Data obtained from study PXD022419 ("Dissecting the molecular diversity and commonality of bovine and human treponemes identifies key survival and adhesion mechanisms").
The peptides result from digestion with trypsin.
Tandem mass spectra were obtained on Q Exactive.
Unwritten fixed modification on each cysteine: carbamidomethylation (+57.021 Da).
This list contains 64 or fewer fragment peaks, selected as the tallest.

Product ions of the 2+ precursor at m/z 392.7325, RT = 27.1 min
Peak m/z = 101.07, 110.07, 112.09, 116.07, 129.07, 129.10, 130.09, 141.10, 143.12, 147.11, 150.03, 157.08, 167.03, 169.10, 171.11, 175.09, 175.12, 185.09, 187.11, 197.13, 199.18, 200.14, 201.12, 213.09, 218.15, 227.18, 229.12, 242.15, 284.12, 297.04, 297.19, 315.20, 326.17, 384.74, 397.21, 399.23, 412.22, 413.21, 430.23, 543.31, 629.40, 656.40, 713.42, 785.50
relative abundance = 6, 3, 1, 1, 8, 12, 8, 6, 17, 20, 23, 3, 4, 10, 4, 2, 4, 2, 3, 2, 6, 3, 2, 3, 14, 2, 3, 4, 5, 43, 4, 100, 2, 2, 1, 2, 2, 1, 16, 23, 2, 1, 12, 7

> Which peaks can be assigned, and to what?
a2 = 101.07, b2 = 129.07, y1-H2O = 129.10, y1-NH3 = 130.09, internal PA-CO = 141.10, internal GI-CO = 143.12, y1 = 147.11, internal PA = 169.10, internal GI = 171.11, internal DP-CO = 185.09, internal II-CO = 199.18, y2-H2O = 200.14, y2-NH3 = 201.12, internal DP = 213.09, y2 = 218.15, internal II = 227.18, internal ID = 229.12, b3 = 242.15, internal DPA = 284.12, y3-H2O = 297.19, y3 = 315.20, internal IDP = 326.17, internal IDPA = 397.21, y4-H2O = 412.22, y4-NH3 = 413.21, y4 = 430.23, y5 = 543.31, y6 = 656.40, y7 = 713.42

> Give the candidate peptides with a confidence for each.
1. AGIIDPAK [0.99]